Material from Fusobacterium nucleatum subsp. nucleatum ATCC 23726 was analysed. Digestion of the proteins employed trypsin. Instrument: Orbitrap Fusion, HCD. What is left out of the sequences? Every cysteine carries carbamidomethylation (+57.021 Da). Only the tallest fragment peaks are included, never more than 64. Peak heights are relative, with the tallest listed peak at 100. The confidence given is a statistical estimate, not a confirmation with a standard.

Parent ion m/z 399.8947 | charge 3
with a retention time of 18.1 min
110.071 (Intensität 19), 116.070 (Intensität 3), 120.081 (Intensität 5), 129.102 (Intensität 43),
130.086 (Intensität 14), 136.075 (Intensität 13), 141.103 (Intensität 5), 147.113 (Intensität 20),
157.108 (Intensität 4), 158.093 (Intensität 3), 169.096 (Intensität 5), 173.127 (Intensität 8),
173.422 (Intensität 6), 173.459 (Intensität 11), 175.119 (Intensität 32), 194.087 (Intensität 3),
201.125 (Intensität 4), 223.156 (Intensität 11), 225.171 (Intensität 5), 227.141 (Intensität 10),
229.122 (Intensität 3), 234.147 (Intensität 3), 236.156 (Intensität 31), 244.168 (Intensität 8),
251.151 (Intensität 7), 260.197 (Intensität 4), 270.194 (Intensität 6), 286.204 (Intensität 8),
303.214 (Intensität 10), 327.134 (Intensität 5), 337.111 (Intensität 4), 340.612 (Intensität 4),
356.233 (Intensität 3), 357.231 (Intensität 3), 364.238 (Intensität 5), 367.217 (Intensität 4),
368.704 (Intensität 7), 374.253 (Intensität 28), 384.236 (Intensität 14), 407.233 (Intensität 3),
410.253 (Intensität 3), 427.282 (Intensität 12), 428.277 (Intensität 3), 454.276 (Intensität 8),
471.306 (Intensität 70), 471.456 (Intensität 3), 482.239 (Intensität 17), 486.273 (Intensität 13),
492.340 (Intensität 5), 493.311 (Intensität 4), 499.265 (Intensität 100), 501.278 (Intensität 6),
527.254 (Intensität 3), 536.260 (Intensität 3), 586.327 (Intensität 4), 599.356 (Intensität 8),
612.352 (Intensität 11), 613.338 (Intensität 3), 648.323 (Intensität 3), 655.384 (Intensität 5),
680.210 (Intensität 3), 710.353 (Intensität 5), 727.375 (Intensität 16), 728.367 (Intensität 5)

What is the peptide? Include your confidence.
#1 RINDLDPAKR (prob. 99%)

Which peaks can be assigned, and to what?
499.265	b4
471.306	y4
175.119	y1
236.156	y4 2+
374.253	y3
482.239	b4-NH3
727.375	b6
384.236	b3
612.352	b5
303.214	y2
454.276	y4-NH3
270.194	b2
710.353	b6-NH3
141.103	internal-PA-CO
169.096	internal-PA
586.327	y5
157.108	y1-H2O
357.231	y3-NH3
158.093	y1-NH3